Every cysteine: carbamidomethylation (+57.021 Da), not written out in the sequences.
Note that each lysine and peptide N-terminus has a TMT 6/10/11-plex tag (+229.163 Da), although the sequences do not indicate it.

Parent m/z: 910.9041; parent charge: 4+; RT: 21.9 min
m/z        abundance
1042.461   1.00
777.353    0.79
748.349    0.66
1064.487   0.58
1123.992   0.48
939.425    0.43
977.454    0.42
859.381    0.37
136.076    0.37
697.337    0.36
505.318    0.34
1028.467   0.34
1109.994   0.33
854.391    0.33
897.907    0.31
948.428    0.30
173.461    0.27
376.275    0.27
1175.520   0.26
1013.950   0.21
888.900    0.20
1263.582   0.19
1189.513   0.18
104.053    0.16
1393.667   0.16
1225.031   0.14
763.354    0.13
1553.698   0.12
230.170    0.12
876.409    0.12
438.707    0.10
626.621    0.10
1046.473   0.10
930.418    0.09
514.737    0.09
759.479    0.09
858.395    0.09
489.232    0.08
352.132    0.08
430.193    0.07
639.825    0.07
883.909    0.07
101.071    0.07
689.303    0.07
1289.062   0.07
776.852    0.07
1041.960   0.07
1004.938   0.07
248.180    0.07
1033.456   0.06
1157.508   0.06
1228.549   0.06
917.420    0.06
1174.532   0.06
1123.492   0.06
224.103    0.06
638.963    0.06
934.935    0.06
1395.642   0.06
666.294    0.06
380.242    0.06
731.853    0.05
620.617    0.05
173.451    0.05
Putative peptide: GKDTCEEDCPGSTMGYMAQSTQY(ph)EK
P(correct): 0.99
Chemical formula: C139[13C]12H238N34[15N]3O56PS4
Calculated mass: 3639.5847 Da
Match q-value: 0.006
Protein match: A-kinase anchor protein 4 (AKAP4, Q5JQC9)
Residues: 562-586
Species: Homo sapiens
Labelled peaks:
376.275 y1
505.318 y2
748.349 y3
876.409 y4
438.707 y4 2+
977.454 y5
489.232 y5 2+
1064.487 y6
1263.582 y8
759.479 b3
380.242 b3 2+
639.825 b7 2+
1393.667 b8
697.337 b8 2+
1553.698 b9
777.353 b9 2+
854.391 b11 2+
897.907 b12 2+
948.428 b13 2+
1013.950 b14 2+
1042.461 b15 2+
1123.992 b16 2+
1189.513 b17 2+
1225.031 b18 2+
1289.062 b19 2+
858.395 y4-H2O
859.381 y4-NH3
430.193 y4-NH3 2+
1046.473 y6-H2O
1174.532 y7-H2O
1175.520 y7-NH3
689.303 y9-NH3 2+
888.900 b12-H2O 2+
939.425 b13-H2O 2+
1004.938 b14-H2O 2+
1033.456 b15-H2O 2+
352.132 MGY internal
101.071 imm(Q)
104.053 imm(M)
136.076 imm(Y)
230.170 tag ion

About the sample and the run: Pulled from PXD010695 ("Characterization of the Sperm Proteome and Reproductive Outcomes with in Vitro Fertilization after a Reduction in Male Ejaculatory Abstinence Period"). Sample organism: Homo sapiens. Sample conditions: material: sperm from semen; clinical group: normal. Enzyme: trypsin. How were the spectra acquired? On Orbitrap Fusion, using HCD.